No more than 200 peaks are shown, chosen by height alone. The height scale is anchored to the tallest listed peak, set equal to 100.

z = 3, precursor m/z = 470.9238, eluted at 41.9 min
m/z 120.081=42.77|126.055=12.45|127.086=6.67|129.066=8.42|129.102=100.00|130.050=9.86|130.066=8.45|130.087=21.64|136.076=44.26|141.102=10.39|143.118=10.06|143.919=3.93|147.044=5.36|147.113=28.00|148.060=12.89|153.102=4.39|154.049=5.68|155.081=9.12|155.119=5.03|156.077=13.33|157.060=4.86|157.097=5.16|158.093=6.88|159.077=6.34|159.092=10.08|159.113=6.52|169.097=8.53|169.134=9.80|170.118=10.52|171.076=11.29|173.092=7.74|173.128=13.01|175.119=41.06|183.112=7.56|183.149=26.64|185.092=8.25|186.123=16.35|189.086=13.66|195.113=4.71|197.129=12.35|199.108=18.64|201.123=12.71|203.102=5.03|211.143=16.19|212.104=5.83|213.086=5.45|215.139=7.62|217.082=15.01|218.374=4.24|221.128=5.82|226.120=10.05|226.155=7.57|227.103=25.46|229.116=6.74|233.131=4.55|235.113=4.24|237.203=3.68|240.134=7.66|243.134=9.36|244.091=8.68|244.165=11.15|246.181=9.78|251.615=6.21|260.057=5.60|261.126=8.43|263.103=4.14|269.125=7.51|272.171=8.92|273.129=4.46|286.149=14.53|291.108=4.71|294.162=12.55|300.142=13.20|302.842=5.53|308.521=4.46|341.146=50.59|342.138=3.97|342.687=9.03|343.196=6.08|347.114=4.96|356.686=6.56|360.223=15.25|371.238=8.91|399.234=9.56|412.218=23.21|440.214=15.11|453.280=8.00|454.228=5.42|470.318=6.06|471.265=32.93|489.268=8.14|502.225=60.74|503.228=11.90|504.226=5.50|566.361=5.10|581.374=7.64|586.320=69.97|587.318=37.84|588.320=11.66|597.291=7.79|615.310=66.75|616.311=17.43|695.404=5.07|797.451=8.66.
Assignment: SEERLPIPENVK
ID confidence: 0.99
Modifications: none | Error: -1.3 ppm | Explained intensity: 42%
Explained peaks: 129.102 y(1)-H2O, 130.087 y(1)-NH3, 147.113 y(1), 189.086 a(2), 217.082 b(2), 246.181 y(2), 251.615 b(4)++, 341.146 int PEN, 343.196 y(3)-NH3, 356.686 b(6)++, 360.223 y(3), 399.234 int ERL, 440.214 int PENV, 454.228 int IPEN, 489.268 y(4), 502.225 b(4), 503.228 b(4) 13C, 586.320 y(5), 587.318 a(5), 588.320 a(5) 13C, 597.291 b(5)-H2O, 615.310 b(5), 616.311 b(5) 13C

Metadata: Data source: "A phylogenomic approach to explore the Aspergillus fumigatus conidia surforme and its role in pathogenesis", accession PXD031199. Sample conditions: material: conidial surface peptides (trypsin shaving); medium: potato dextrose agar. The digest was prepared with trypsin. The experiment used Q Exactive HF as its mass spectrometer.